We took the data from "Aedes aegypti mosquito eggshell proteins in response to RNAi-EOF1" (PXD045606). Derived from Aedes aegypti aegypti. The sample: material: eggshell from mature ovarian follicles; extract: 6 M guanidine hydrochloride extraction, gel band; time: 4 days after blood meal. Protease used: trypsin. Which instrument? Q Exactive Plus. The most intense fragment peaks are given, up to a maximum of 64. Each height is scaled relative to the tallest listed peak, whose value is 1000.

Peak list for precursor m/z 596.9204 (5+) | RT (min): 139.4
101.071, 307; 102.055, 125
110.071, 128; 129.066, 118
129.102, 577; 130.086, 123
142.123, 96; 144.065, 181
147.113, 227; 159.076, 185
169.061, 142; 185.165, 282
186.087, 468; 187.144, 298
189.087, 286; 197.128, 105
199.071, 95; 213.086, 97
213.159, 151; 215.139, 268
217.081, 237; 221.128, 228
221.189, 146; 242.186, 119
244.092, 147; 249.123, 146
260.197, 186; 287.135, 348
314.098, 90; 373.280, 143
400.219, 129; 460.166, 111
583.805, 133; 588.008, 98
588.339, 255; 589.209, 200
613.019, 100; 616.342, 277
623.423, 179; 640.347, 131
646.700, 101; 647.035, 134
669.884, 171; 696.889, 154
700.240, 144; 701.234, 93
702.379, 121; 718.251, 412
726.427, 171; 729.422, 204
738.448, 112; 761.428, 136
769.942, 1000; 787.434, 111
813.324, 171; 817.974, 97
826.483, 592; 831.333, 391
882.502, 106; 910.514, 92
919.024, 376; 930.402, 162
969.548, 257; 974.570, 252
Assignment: DTDQEELVLTGQISLNHLHVDHLLLK
ID confidence: 99%
Elemental formula: C131H214N36O43 | Monoisotopic mass: 2979.5665 Da | Matched intensity: 79% | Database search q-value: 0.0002 | Taxon: Aedes aegypti | Measured neutral mass: 2979.566 Da | Order not fixed by the main ion series: D1-T2, D3-Q4, G11-Q12, N16-L18, H19-V20, H22-L23
Annotation:
101.071, 307 imm(Q); 102.055, 125 imm(E)
110.071, 128 imm(H); 129.066, 118 n/a
129.102, 577 y(1)-18; 130.086, 123 y(1)-17
142.123, 96 n/a; 144.065, 181 n/a
147.113, 227 y(1); 159.076, 185 int. TG
169.061, 142 n/a; 185.165, 282 int. LV-28
186.087, 468 int. GQ; 187.144, 298 y(3)^2
189.087, 286 a(2); 197.128, 105 int. LT-18
199.071, 95 b(2)-18; 213.086, 97 n/a
213.159, 151 int. LV; 215.139, 268 int. LT
217.081, 237 b(2); 221.128, 228 n/a
221.189, 146 n/a; 242.186, 119 y(2)-18
244.092, 147 int. DQ; 249.123, 146 n/a
260.197, 186 y(2); 287.135, 348 int. TGQ
314.098, 90 b(3)-18; 373.280, 143 y(3)
400.219, 129 int. LTGQ; 460.166, 111 b(4)
583.805, 133 n/a; 588.008, 98 n/a
588.339, 255 n/a; 589.209, 200 b(5)
613.019, 100 y(16)^3; 616.342, 277 n/a
623.423, 179 y(5); 640.347, 131 n/a
646.700, 101 y(17)^3; 647.035, 134 y(17)^3 isotope
669.884, 171 y(11)^2; 696.889, 154 n/a
700.240, 144 b(6)-18; 701.234, 93 n/a
702.379, 121 n/a; 718.251, 412 b(6)
726.427, 171 y(12)^2; 729.422, 204 n/a
738.448, 112 y(6); 761.428, 136 y(13)-17^2
769.942, 1000 y(13)^2; 787.434, 111 n/a
813.324, 171 b(7)-18; 817.974, 97 y(14)-17^2
826.483, 592 y(14)^2; 831.333, 391 b(7)
882.502, 106 n/a; 910.514, 92 y(16)-17^2
919.024, 376 y(16)^2; 930.402, 162 b(8)
969.548, 257 y(17)^2; 974.570, 252 y(8)